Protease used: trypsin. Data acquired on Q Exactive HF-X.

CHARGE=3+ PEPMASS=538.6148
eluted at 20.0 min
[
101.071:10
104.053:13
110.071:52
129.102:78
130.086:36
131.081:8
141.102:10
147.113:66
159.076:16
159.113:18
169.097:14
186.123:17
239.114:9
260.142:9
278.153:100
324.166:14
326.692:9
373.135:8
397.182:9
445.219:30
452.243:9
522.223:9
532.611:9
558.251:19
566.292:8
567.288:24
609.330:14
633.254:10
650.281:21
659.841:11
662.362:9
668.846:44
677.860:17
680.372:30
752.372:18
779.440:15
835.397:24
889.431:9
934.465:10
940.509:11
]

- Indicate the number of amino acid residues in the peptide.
  14 residues.

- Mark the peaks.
  y1 +K (147.113) | y2 +M (278.153) | y4 +ED (522.223) | y5 +Q (650.281) | y6 +K[Carbamidomethyl] (835.397) | y7 +V (934.465) | y10²⁺ +GLL (609.330) | y11²⁺ +H (677.860) | y11³⁺ (452.243) | b2 +TG (159.076) | b4 +TH (397.182) | b6 +GL (567.288) | b7 +L (680.372) | b8 +V (779.440) | b12²⁺ (668.846) | y1-H2O (129.102) | y1-NH3 (130.086) | y2-H2O (260.142) | y5-NH3 (633.254) | b7-H2O (662.362) | b12-H2O²⁺ (659.841) | a2 (131.081) | parent-H2O³⁺ (532.611) | int. TH (239.114) | int. QED (373.135) | int. K[Carbamidomethyl]QED (558.251) | Imm-Q (101.071) | Imm-M (104.053) | Imm-H (110.071)

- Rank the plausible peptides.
  TGTHGLLVK[Carbamidomethyl]QEDMK (confidence 90%)